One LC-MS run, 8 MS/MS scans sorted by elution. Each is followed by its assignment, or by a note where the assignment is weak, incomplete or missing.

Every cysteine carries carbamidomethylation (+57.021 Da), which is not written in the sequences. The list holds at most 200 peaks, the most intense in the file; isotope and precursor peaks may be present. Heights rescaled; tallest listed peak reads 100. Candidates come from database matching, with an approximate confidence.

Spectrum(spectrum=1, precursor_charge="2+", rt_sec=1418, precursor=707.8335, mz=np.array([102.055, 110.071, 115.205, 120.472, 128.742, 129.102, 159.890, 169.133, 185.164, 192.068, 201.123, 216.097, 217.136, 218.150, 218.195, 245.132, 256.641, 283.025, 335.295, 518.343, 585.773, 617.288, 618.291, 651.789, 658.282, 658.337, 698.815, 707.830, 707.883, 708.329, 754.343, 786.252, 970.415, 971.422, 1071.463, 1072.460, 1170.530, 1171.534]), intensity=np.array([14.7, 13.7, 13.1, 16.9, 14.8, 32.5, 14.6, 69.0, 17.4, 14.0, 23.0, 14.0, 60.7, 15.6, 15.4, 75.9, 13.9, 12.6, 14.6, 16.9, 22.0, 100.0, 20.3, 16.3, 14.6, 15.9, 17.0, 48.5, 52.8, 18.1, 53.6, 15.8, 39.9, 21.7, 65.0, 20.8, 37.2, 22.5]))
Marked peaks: y5 at 617.288, y6 +H at 754.343, y8 +SE at 970.415, y9 +T at 1071.463, y10 +V at 1170.530, y10²⁺ at 585.773, b2 +LM at 245.132, a2 at 217.136, precursor²⁺ at 707.830, int VT at 201.123, Imm-E at 102.055, Imm-H at 110.071, y5 13C at 618.291, precursor²⁺ 13C at 708.329, y8 13C at 971.422, y9 13C at 1072.460, y10 13C at 1171.534
Interpretation: LMVTSEHPESER 90%
Formula: C58H95N17O22S | Error: -2.4 ppm | Explained intensity: 61% | Cleavages seen: 5 of 11 | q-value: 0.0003 | Source protein: Spectrin beta chain (SPTBN2, A0A671YL46) | Taxon: Sparus aurata

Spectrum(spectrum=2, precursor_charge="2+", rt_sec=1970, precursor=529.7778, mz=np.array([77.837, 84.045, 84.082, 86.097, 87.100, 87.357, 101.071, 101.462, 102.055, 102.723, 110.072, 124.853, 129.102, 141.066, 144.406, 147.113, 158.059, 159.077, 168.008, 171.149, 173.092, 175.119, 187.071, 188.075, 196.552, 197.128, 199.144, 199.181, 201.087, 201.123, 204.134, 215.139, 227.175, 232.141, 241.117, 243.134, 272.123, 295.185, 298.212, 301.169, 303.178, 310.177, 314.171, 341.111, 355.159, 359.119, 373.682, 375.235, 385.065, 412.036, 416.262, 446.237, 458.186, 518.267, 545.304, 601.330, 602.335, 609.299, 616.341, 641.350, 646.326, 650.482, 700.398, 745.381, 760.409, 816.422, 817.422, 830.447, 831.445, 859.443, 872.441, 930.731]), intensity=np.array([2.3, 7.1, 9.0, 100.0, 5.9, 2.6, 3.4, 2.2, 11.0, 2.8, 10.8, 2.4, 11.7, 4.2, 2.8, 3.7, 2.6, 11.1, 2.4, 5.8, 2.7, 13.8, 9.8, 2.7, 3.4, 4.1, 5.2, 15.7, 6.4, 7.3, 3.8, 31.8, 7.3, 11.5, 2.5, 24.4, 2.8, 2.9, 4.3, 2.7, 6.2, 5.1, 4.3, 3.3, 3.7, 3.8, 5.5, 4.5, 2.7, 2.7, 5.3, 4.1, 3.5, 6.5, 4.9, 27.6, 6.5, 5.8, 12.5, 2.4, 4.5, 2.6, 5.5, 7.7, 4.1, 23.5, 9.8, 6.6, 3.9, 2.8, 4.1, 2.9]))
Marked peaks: y1 +R at 175.119, y2 +Q at 303.178, y3 +L at 416.262, y4 +E at 545.304, y5 +A at 616.341, y6 +E at 745.381, y7 +A at 816.422, b2 +IE at 243.134, b3 +A at 314.171, a2 at 215.139, int EA-CO at 173.092, int EA at 201.087, int AEA at 272.123, Imm-E-H2O at 84.045, Imm-L/I at 86.097, Imm-Q at 101.071, Imm-E at 102.055, Imm-L/I 13C at 87.100, y7 13C at 817.422
Interpretation: IEAEAELQR 99%
Formula: C44H75N13O17 | Error: +0.6 ppm | Explained intensity: 50% | Cleavages seen: 7 of 8 | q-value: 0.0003 | Source protein: Major vault protein (MVP, A0A671WGR6) | Taxon: Sparus aurata

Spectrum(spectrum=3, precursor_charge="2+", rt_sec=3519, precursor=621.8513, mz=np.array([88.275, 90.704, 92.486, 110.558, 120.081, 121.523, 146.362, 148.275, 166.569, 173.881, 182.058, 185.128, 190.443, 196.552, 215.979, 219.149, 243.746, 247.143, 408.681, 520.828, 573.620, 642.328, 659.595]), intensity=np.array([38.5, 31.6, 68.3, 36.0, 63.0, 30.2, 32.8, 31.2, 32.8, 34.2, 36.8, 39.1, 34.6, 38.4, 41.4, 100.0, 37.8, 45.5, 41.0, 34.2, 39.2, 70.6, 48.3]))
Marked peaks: y6 at 642.328, b2 +FV at 247.143, a2 at 219.149, Imm-F at 120.081
Interpretation: FVLGAISHSGVR 60%

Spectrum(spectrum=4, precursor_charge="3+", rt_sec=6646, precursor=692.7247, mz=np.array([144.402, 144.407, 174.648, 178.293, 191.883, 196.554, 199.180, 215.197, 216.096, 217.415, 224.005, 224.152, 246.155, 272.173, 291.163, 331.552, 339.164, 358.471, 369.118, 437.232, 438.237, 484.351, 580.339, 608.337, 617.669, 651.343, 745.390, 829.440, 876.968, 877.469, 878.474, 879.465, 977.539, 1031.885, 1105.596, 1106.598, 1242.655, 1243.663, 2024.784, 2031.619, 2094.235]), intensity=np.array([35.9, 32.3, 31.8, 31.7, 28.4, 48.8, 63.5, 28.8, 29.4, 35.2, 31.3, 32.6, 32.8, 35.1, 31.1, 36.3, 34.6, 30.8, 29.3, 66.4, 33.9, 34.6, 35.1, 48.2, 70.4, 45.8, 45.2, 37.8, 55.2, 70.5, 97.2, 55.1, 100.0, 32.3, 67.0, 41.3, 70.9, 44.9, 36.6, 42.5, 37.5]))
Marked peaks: y2 +AR at 246.155, y5 +EYL at 651.343, y7 +NL at 878.474, y8 +V at 977.539, y9 +Q at 1105.596, y10 +H at 1242.655, y16²⁺ at 876.968, a2 at 199.180, int PPGS at 339.164, y16²⁺ 13C at 877.469, y9 13C at 1106.598, y10 13C at 1243.663
Interpretation: IIPPGSGIVHQVNLEYLAR 90%
Formula: C95H154N26O26 | Error: -0.2 ppm | Explained intensity: 40% | Cleavages seen: 7 of 18 | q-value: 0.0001 | Source protein: Cytoplasmic aconitate hydratase (ACO1, A0A671UBX0) | Taxon: Sparus aurata

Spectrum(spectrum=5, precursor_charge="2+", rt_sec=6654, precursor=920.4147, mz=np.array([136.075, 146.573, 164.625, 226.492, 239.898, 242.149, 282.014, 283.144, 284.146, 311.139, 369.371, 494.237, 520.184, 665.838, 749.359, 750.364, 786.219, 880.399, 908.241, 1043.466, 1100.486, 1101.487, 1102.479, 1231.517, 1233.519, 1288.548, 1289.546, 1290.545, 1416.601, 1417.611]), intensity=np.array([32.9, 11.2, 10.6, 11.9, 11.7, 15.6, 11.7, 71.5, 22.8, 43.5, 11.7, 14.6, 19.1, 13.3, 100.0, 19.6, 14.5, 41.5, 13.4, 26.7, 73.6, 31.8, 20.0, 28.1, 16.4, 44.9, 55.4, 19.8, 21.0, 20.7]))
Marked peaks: y4 at 494.237, y7 +PSA at 749.359, y8 +M at 880.399, y9 +Y at 1043.466, y10 +G at 1100.486, y11 +M at 1231.517, y12 +G at 1288.548, y13 +Q at 1416.601, b2 +YF at 311.139, a2 at 283.144, int IQ at 242.149, Imm-Y at 136.075, a2 13C at 284.146, y7 13C at 750.364, y10 13C at 1101.487, y12 13C at 1289.546, y12 13C2 at 1290.545, y13 13C at 1417.611
Interpretation: YFIQGMGYMPSASMTR 99%
Formula: C81H122N20O23S3 | Error: -0.3 ppm | Explained intensity: 81% | Cleavages seen: 9 of 15 | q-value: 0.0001 | Source protein: N-myc downstream regulated 1a (NDRG1, A0A671Y858) | Taxon: Sparus aurata

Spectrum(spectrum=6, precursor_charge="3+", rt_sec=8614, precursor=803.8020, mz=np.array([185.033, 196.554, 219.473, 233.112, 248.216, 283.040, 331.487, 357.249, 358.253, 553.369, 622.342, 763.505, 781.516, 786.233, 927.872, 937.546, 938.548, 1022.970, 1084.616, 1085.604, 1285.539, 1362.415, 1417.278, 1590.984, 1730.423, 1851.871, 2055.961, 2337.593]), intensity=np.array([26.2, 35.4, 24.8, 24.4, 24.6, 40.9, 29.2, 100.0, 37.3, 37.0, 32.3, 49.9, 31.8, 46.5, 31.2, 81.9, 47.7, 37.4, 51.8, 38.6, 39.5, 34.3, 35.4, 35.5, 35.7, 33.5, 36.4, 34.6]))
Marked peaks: y3 +PLK at 357.249, y5 +PV at 553.369, y7 +PL at 763.505, b9 at 937.546, b10 +F at 1084.616, y3 13C at 358.253, b9 13C at 938.548
Interpretation: AVVREPLTAFISFTNPLPVPLK 60%

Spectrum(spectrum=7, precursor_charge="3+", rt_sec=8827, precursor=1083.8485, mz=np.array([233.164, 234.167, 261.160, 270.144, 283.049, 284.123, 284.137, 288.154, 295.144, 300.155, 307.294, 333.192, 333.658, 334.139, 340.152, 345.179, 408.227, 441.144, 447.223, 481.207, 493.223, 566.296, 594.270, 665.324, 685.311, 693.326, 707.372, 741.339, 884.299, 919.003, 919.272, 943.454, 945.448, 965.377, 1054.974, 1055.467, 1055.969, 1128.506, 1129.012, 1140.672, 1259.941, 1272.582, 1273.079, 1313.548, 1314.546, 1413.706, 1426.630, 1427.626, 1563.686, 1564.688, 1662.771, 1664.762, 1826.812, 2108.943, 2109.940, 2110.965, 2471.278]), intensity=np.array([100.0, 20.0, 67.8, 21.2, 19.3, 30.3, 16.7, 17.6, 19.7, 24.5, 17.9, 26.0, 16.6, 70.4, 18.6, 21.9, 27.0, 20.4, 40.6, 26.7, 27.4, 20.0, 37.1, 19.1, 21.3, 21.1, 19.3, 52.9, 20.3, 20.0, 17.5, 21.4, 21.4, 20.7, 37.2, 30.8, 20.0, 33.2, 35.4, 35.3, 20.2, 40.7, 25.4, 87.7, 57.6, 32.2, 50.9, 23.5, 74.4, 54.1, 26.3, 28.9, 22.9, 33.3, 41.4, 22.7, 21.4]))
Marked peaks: y2 +WK at 333.192, y3 +C at 493.223, y4 +T at 594.270, y5 +F at 741.339, y11 at 1313.548, y12 +L at 1426.630, y13 +H at 1563.686, y14 +V at 1662.771, y18 at 2108.943, y18²⁺ at 1054.974, y19²⁺ +F at 1128.506, b2 +LF at 261.160, b3 +F at 408.227, b6 +GEI at 707.372, a2 at 233.164, int STV-H2O at 270.144, int PDA at 284.123, int STV at 288.154, int FF at 295.144, int GEI at 300.155, int FGE at 334.139, int FGEI at 447.223, int FFGE at 481.207, a2 13C at 234.167, y18²⁺ 13C at 1055.467, y18²⁺ 13C2 at 1055.969, y19²⁺ 13C at 1129.012, y11 13C at 1314.546, y12 13C at 1427.626, y13 13C at 1564.688, y18 13C at 2109.940
Interpretation: LFFGEISTVFPDAYVHLGGDEVDFTCWK 90%
Formula: C153H213N33O44S | Error: +2.2 ppm | Explained intensity: 68% | Cleavages seen: 13 of 27 | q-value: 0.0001 | Source protein: Beta-hexosaminidase (HEXB, A0A671W3X0) | Taxon: Sparus aurata

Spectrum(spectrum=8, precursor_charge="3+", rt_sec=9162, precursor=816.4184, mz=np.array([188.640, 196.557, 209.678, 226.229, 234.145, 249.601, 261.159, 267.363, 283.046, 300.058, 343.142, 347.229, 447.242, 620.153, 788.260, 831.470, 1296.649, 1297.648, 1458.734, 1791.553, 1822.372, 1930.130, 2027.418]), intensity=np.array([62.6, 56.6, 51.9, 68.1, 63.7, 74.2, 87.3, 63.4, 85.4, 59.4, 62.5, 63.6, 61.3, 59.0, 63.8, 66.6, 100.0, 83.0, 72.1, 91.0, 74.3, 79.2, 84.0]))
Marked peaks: y2 +SK at 234.145, y3 +L at 347.229, y11 at 1296.649, b2 +LF at 261.159, b3 +W at 447.242, y11 13C at 1297.648
Interpretation: LFWLPLSYMPTCISDYLLSK 90%
Formula: C117H175N23O30S2 | Error: +0.7 ppm | Explained intensity: 28% | Cleavages seen: 5 of 19 | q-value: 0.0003 | Source protein: Dehydrogenase/reductase 9 (DHRS9, A0A671UUN0) | Taxon: Sparus aurata

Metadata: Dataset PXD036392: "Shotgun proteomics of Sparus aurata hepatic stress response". Taxon: Sparus aurata. Sample details: material: liver; trial: net handling; time: 45 days. Proteolysis was carried out with trypsin. MS instrument: Q Exactive.